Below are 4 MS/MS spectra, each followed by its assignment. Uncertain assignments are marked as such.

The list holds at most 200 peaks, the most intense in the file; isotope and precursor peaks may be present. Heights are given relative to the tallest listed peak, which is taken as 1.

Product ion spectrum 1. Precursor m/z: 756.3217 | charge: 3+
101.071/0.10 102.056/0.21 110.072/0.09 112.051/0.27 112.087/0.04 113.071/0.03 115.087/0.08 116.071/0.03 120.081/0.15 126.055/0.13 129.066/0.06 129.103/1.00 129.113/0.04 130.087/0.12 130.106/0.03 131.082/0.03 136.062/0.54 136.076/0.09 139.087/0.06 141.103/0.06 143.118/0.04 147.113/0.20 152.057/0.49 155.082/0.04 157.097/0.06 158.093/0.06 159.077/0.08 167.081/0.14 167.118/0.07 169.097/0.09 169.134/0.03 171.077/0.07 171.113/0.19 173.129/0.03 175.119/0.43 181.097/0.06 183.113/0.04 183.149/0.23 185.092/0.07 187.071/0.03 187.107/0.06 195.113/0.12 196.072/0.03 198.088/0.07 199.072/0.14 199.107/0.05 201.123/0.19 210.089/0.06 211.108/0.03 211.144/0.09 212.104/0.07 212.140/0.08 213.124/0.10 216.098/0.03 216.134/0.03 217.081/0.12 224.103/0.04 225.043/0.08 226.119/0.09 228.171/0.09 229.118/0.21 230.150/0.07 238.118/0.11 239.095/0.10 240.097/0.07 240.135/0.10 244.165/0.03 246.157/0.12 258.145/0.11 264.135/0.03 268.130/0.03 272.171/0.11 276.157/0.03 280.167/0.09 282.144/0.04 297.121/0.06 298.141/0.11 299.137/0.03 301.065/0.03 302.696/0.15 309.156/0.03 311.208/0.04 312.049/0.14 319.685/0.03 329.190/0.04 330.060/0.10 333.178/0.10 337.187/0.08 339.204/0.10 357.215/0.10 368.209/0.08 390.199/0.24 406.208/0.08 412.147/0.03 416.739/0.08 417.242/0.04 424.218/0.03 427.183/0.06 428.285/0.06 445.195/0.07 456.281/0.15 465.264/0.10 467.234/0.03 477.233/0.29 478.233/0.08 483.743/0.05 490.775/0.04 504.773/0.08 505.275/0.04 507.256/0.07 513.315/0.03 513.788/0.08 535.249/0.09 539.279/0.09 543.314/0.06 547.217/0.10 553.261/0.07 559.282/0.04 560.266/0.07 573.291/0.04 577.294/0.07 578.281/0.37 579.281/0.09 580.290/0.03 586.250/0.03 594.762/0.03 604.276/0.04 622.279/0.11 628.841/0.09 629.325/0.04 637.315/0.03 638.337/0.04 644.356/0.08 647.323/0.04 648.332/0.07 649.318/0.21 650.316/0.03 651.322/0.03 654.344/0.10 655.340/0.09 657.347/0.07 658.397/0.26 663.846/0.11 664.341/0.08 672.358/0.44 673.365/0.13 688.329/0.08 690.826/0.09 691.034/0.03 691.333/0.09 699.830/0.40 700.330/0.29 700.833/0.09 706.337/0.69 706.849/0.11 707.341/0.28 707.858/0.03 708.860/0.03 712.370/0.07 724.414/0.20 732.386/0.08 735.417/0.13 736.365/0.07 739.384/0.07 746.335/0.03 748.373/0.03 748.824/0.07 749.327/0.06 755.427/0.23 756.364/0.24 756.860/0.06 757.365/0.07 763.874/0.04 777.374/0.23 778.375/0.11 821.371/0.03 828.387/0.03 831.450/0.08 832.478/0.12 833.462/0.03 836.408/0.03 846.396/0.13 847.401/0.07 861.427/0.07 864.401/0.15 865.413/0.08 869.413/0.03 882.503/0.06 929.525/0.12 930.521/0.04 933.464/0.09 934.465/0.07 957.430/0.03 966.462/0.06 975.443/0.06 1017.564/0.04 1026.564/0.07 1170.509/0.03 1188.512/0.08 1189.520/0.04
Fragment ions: none
Possible identities: not identified

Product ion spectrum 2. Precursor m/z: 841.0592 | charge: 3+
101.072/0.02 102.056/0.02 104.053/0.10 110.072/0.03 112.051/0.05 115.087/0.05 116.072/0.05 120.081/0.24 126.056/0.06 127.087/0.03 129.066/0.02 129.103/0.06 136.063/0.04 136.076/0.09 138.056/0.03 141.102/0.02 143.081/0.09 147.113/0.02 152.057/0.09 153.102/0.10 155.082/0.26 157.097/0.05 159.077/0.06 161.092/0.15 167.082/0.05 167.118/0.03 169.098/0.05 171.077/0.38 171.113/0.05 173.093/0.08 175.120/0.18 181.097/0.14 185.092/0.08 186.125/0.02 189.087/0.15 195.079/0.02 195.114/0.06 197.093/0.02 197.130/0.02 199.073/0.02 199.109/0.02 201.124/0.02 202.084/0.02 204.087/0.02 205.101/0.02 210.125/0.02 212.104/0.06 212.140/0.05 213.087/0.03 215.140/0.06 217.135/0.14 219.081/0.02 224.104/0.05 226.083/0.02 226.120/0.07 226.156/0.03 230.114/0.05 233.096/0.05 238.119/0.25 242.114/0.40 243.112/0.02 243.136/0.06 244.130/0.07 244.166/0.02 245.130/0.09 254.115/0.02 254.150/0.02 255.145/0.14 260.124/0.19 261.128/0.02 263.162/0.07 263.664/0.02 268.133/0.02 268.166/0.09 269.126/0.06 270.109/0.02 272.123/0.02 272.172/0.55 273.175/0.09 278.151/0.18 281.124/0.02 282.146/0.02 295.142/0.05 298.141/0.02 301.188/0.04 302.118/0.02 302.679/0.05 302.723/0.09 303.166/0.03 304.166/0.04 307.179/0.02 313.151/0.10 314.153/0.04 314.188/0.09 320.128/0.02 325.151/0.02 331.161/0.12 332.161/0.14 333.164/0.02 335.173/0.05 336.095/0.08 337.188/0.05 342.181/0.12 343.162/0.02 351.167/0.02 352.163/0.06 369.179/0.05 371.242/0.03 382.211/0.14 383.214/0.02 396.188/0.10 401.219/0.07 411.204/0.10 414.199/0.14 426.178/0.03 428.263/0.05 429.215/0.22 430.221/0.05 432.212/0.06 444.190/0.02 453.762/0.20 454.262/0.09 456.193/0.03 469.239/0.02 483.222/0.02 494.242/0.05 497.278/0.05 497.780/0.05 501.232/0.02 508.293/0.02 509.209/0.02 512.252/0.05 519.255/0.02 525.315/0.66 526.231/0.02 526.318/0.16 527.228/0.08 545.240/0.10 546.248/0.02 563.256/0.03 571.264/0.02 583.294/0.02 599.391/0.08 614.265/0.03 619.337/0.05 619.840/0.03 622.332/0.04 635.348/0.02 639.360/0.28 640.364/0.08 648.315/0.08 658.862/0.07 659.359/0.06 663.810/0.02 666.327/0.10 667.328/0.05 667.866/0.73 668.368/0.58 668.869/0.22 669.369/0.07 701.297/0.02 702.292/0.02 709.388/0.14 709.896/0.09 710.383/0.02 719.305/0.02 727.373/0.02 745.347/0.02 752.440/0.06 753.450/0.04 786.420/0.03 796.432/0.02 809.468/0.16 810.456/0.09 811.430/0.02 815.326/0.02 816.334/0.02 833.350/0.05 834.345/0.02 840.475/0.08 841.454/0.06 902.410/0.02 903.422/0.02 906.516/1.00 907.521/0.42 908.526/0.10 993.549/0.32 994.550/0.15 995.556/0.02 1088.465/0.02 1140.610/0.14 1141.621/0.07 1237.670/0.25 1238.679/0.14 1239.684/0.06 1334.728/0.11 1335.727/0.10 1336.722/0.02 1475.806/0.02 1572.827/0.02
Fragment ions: none
Possible identities: unknown

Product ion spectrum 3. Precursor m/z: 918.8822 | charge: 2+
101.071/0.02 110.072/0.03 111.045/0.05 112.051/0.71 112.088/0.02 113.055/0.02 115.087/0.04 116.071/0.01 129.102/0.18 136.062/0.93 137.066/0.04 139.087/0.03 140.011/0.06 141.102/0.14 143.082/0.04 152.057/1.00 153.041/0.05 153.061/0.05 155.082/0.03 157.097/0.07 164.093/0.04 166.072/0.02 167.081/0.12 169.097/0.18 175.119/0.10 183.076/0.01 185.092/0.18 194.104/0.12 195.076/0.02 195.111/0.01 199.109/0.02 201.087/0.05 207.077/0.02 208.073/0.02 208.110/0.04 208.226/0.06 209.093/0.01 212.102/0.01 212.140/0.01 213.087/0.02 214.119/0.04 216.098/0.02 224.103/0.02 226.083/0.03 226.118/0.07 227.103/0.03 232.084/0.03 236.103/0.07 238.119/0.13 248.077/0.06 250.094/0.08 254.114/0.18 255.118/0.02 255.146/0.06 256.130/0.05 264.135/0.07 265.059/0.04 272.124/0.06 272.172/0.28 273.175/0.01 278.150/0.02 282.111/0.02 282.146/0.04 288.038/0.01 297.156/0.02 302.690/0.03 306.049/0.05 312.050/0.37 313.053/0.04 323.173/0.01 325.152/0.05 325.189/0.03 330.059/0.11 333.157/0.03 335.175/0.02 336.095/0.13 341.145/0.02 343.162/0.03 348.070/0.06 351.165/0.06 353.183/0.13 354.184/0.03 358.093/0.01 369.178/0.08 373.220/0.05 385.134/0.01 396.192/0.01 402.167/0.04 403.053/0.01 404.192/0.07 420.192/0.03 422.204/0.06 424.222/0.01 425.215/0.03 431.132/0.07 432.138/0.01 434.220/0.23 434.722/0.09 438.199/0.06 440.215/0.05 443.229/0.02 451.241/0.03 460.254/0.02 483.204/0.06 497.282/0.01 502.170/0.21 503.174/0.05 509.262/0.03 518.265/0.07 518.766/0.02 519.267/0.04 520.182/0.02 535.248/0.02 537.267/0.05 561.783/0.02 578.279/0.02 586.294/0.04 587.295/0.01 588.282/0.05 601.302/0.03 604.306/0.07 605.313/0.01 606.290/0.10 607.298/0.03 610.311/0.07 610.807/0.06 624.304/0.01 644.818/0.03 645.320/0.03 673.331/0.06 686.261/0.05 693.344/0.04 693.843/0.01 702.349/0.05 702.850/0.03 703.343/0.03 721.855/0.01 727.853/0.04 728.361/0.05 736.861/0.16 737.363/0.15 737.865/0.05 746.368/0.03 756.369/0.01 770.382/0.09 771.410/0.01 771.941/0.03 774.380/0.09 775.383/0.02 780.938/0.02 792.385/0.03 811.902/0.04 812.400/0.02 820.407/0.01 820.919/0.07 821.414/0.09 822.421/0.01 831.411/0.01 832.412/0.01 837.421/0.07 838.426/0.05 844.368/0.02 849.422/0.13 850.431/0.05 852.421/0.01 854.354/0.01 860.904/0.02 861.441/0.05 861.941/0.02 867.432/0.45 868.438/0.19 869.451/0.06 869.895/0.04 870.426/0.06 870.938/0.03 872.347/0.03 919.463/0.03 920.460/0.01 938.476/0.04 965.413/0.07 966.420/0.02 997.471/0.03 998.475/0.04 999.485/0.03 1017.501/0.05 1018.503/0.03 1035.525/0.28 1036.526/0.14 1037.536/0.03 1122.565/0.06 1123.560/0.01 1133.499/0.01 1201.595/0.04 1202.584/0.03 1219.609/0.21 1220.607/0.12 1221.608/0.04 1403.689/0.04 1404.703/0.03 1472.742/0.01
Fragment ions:
  175.119 y1
  272.172 y2
  373.220 y3
  460.254 y4
  604.306 y6
  965.413 y9
  483.204 y9²⁺
  1133.499 y11
  169.097 b2
  336.095 b3
  520.182 b5
  255.146 y2-NH3
  443.229 y4-NH3
  586.294 y6-H2O
  673.331 y7-H3PO4
  770.382 y8-H3PO4
  867.432 y9-H3PO4
  434.220 y9-H3PO4²⁺
  938.476 y10-H3PO4
  1035.525 y11-H3PO4
  518.265 y11-H3PO4²⁺
  1122.565 y12-H3PO4
  561.783 y12-H3PO4²⁺
  1219.609 y13-H3PO4
  610.311 y13-H3PO4²⁺
  1403.689 y15-H3PO4
  702.349 y15-H3PO4²⁺
  238.119 b3-H3PO4
  335.175 b4-H3PO4
  422.204 b5-H3PO4
  502.170 b5-H2O
  606.290 b7-H3PO4
  686.261 b7-H2O
  703.343 b8-H3PO4
  774.380 b9-H3PO4
  141.102 a2
  869.895 precursor-H3PO4²⁺
  254.114 SPS-H2O internal
  256.130 SPA internal
  264.135 PSP-H2O internal
  272.124 SPS internal
  282.146 PSP internal
  353.183 PSPA internal
  369.178 PSPS internal
  537.267 PSPSPA internal
  112.088 Imm-R-NH3
  255.118 SPS-H2O internal isotope
  273.175 y2 isotope
  354.184 PSPA internal isotope
  434.722 y9-H3PO4²⁺ isotope
  503.174 b5-H2O isotope
  518.766 y11-H3PO4²⁺ isotope
  587.295 y6-H2O isotope
  605.313 y6 isotope
  607.298 b7-H3PO4 isotope
  610.807 y13-H3PO4²⁺ isotope
  702.850 y15-H3PO4²⁺ isotope
  775.383 b9-H3PO4 isotope
  868.438 y9-H3PO4 isotope
  869.451 y9-H3PO4 2nd isotope
  966.420 y9 isotope
  1036.526 y11-H3PO4 isotope
  1037.536 y11-H3PO4 2nd isotope
  1123.560 y12-H3PO4 isotope
  1220.607 y13-H3PO4 isotope
  1221.608 y13-H3PO4 2nd isotope
  1404.703 y15-H3PO4 isotope
Possible identities:
  APS[Phospho]PSPSPAPPS[Phospho]GSSTPR | 0.50
  APS[Phospho]PSPSPAPPSGSS[Phospho]TPR | 0.25
  APS[Phospho]PSPSPAPPSGS[Phospho]STPR | 0.15

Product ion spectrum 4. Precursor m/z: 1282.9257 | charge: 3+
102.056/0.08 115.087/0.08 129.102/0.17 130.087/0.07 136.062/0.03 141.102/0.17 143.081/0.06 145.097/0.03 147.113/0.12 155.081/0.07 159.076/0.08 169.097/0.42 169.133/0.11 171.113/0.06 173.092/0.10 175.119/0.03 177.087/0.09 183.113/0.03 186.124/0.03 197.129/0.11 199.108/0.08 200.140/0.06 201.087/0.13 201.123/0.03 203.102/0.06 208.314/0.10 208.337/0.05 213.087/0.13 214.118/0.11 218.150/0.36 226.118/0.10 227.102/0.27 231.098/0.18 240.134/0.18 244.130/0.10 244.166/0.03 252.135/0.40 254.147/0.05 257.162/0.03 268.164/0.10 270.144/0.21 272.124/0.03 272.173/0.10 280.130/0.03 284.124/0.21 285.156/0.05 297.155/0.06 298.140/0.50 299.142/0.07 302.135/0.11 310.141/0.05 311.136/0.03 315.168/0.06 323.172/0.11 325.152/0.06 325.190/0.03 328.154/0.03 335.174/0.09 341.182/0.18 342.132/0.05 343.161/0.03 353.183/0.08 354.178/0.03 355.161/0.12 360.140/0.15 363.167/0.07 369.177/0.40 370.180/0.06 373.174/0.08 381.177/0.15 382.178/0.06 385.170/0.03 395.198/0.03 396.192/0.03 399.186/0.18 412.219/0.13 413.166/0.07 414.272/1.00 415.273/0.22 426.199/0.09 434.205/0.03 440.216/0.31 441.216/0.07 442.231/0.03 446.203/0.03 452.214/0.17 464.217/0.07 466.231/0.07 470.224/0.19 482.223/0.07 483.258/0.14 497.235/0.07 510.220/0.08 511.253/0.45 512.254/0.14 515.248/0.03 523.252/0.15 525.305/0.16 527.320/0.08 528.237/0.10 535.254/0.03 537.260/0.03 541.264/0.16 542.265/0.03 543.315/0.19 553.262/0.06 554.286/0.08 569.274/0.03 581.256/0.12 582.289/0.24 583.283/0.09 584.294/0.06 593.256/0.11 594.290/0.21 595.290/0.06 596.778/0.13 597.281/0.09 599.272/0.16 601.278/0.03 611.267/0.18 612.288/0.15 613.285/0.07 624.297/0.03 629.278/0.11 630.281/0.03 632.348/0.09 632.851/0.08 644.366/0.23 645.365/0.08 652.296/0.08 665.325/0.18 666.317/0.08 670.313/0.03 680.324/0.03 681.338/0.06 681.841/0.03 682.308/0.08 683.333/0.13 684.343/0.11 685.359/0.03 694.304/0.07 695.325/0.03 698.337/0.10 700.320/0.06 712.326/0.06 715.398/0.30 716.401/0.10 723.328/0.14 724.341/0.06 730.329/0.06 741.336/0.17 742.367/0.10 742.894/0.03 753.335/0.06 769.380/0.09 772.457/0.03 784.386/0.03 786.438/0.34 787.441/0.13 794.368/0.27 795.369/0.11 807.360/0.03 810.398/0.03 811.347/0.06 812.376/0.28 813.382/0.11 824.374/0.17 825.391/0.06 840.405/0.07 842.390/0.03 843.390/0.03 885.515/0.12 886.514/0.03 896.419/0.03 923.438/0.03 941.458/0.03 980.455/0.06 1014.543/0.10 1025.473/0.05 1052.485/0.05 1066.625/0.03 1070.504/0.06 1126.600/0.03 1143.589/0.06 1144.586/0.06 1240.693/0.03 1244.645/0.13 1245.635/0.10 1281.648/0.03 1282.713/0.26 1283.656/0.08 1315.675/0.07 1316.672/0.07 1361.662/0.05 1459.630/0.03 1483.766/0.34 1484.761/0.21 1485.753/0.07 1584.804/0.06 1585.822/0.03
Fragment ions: none
Possible identities: no confident match

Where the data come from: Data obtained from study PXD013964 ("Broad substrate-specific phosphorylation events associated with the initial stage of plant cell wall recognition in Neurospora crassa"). The analysed material came from Neurospora crassa. Instrument = Q Exactive.